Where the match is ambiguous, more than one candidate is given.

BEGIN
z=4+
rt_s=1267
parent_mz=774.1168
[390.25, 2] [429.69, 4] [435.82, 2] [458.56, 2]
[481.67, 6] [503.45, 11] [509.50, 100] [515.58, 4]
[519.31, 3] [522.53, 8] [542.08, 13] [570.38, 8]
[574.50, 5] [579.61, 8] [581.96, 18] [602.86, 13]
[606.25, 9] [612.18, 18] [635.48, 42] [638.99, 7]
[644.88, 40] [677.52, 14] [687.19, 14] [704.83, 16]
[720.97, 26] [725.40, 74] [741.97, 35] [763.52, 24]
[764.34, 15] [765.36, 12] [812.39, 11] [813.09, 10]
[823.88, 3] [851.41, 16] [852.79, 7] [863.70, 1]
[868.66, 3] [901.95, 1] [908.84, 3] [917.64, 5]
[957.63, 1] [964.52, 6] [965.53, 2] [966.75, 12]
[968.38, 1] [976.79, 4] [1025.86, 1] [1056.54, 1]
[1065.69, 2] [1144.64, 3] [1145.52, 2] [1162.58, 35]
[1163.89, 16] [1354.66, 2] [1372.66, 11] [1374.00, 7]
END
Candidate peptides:
* [TMT6plex]-LREQGTESRS[Phospho]ST[Phospho]PLPTISSSAENTR (confidence 20%)
* [TMT6plex]-LREQGTES[Phospho]RSST[Phospho]PLPTISSSAENTR (confidence 15%)
* [TMT6plex]-LREQGTESRSS[Phospho]T[Phospho]PLPTISSSAENTR (confidence 15%)
* [TMT6plex]-LREQGTESRS[Phospho]S[Phospho]TPLPTISSSAENTR (confidence 15%)
Precursor neutral mass: 3092.438 Da
Fragment ions, assuming the first: 390.25 (y3+); 519.31 (y4+); 522.53 (b7++); 542.08 (b12-H3PO4+++); 581.96 (y11++); 612.18 (b14-H3PO4+++); 644.88 (b14+++); 687.19 (y13++); 764.34 (y7+); 812.39 (b12-H3PO4++ or y15-NH3++); 851.41 (y8+); 917.64 (b14-H3PO4++); 964.52 (y9+); 965.53 (y9+ isotope); 966.75 (b14++); 1144.64 (y11-H2O+); 1145.52 (y11-H2O+ isotope); 1162.58 (y11+); 1372.66 (y13+)

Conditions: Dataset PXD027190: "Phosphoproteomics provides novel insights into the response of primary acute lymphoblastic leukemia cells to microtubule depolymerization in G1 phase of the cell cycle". Species: Homo sapiens. The study asks which protein expression and phosphorylation changes follow microtubule depolymerization by vincristine in G1-phase primary acute lymphoblastic leukemia cells. Elutriated G1 cells were treated with vehicle or vincristine for 12 h, with or without palbociclib pretreatment to block death induction, in biological triplicate and measured by TMT-multiplexed phosphoproteomics and total proteomics. Experimental condition: strain: ALL-5 primary acute lymphoblastic leukemia cells; material: cells (G1 phase, elutriated); health: acute lymphoblastic leukemia; medium: Iscove's Modified Dulbecco's Medium with supplements; extract: phosphopeptide enriched (TiO2 and Fe-NTA). The digest was prepared with trypsin. The mass spectrometer was Orbitrap Fusion Lumos. MS2 resolution: low (0.5 m/z tolerance).